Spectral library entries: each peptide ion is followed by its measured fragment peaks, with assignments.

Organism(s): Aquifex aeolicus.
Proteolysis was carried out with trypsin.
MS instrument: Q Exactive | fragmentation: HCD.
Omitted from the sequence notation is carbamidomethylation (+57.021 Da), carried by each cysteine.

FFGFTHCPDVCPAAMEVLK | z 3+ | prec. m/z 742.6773
(159.091 70),
(167.055 60),
(175.119 221),
(183.112 78),
(183.149 57),
(185.164 99),
(186.087 76),
(197.128 81),
(200.139 76),
(201.124 156),
(213.086 91),
(215.139 92),
(217.082 86),
(228.134 110),
(229.118 105),
(230.114 59),
(231.097 64),
(240.134 81) PAA internal,
(241.083 77),
(242.149 91),
(243.133 91),
(244.092 63),
(245.076 459),
(249.159 69),
(258.108 85),
(259.091 149),
(260.198 106) y2,
(267.149 468) a2,
(278.117 65),
(295.145 149) b2,
(299.062 204),
(301.059 65),
(304.162 73),
(312.155 64) PDV internal,
(316.114 626),
(318.181 64),
(341.219 57),
(357.175 70),
(359.029 60),
(417.246 100),
(429.742 199) y8 2+,
(446.273 57),
(471.224 82),
(500.219 159) PAAME internal,
(527.307 80),
(527.807 224),
(528.310 295),
(546.288 90),
(555.232 85) b9 2+,
(584.854 65),
(590.765 57),
(591.273 83),
(599.284 142) PAAMEV internal,
(603.232 150),
(619.347 65) y5,
(671.385 60),
(675.330 210),
(690.387 164) y6,
(691.381 66),
(696.322 88),
(712.447 113),
(713.345 168),
(761.421 129) y7,
(764.440 58),
(784.478 71),
(793.380 57),
(803.385 290),
(815.311 125),
(858.477 845) y8,
(860.472 161),
(860.955 85),
(866.450 87),
(879.466 113),
(897.367 113) b7,
(906.460 79),
(909.991 64),
(914.391 89),
(916.473 144),
(966.435 131) y17 2+,
(974.499 85),
(1018.507 115) y9,
(1026.525 91),
(1031.498 407),
(1039.981 57) y18 2+,
(1053.609 208),
(1054.610 718),
(1055.610 999),
(1061.464 77),
(1074.415 72),
(1083.528 65),
(1109.455 158) b9,
(1113.557 194),
(1144.586 130),
(1208.517 200) b10,
(1213.553 93),
(1214.561 104),
(1226.637 76),
(1273.639 77),
(1329.659 128) y12,
(1369.560 60)
Reliability: very strong, 99%

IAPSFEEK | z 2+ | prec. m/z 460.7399
(157.097 95) PS-CO internal,
(157.134 475) a2,
(158.092 28),
(167.081 34) PS-H2O internal,
(169.096 22) AP internal,
(169.133 56),
(175.119 265),
(185.092 120) PS internal,
(185.128 274) b2,
(185.165 41),
(195.089 29),
(197.129 214),
(199.072 22),
(201.086 30),
(201.122 29),
(202.107 24),
(207.114 21) SF-CO internal,
(215.139 192),
(225.042 26),
(225.122 36),
(229.154 77),
(231.113 69),
(232.140 68),
(235.108 34) SF internal,
(240.134 40),
(241.082 54) EE-H2O internal,
(243.134 49),
(249.123 142) FE-CO internal,
(257.162 21),
(258.144 131) y2-H2O,
(259.090 28) EE internal,
(260.115 42),
(260.196 42),
(271.147 22),
(276.155 188) y2,
(277.118 66) FE internal,
(279.155 184),
(288.203 37),
(304.162 80),
(313.667 33),
(314.146 45),
(322.672 26),
(332.160 42) PSF internal,
(346.141 36),
(354.165 23),
(355.169 34),
(361.181 117),
(364.153 22),
(368.679 999) y6 2+,
(387.185 64) y3-H2O,
(391.165 114),
(392.204 23),
(397.186 30),
(404.198 36) y7 2+,
(405.197 69) y3,
(406.162 39) FEE internal,
(417.246 67),
(418.247 83),
(433.207 48),
(442.266 31),
(443.189 22),
(443.262 30),
(455.241 26),
(488.319 86),
(489.225 22),
(493.197 22),
(498.230 38),
(529.289 23),
(546.285 74),
(547.291 100),
(552.264 223) y4,
(555.276 23),
(557.304 213),
(562.252 35),
(577.346 24),
(590.243 93) PSFEE internal,
(592.320 23),
(594.327 61),
(601.402 69),
(608.256 47),
(614.340 27),
(621.288 28) y5-H2O,
(622.833 473),
(625.368 28),
(626.322 22),
(639.298 552) y5,
(644.241 22),
(644.341 170),
(649.283 45),
(658.326 66),
(671.443 35),
(675.332 94),
(676.334 243),
(705.400 22),
(708.326 37),
(718.344 50) y6-H2O,
(736.351 993) y6,
(789.394 22),
(807.388 172) y7,
(845.474 24)
Reliability: very strong, 99%